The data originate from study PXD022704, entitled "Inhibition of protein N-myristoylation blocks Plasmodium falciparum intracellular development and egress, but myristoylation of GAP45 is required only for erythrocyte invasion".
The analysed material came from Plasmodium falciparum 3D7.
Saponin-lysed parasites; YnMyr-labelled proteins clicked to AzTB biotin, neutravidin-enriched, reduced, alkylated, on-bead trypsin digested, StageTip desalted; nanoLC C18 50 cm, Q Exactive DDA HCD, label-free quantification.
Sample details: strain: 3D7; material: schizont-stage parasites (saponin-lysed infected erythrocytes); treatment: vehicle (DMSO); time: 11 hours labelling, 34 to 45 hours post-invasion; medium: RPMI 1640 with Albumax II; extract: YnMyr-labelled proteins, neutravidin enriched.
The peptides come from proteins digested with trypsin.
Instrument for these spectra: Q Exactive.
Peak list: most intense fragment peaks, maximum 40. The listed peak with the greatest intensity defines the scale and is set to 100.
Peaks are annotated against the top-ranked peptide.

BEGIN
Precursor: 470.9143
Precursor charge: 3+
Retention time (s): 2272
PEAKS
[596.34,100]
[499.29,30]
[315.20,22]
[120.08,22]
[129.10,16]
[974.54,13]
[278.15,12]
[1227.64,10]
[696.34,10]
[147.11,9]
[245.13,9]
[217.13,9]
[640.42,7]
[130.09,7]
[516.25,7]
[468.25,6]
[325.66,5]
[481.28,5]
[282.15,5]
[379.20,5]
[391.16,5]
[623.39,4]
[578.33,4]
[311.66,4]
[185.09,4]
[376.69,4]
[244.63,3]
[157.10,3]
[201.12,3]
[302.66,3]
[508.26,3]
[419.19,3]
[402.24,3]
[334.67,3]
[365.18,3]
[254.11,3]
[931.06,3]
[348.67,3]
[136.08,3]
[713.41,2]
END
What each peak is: 129.10 y1-H2O, 130.09 y1-NH3, 147.11 y1, 157.10 PS-CO internal, 185.09 PS internal, 201.12 y2-NH3, 217.13 a2, 245.13 b2, 282.15 SPP internal, 315.20 y3, 379.20 PPSP internal, 402.24 y4, 419.19 b4, 481.28 y5-H2O, 499.29 y5, 516.25 b5, 578.33 y6-H2O, 596.34 y6, 696.34 b7-H2O, 974.54 y10-H2O
Putative peptide: FPSSPPTTPPSPAK, secure
Molecular formula: C65H99N15O20 | Monoisotopic mass: 1409.7191 Da | Bond coverage: 8 of 13 | Protein match: Merozoite surface protein 1 (MSP1, Q8I0U8) | Protein's organism: Plasmodium falciparum | Neutral mass: 1409.721 Da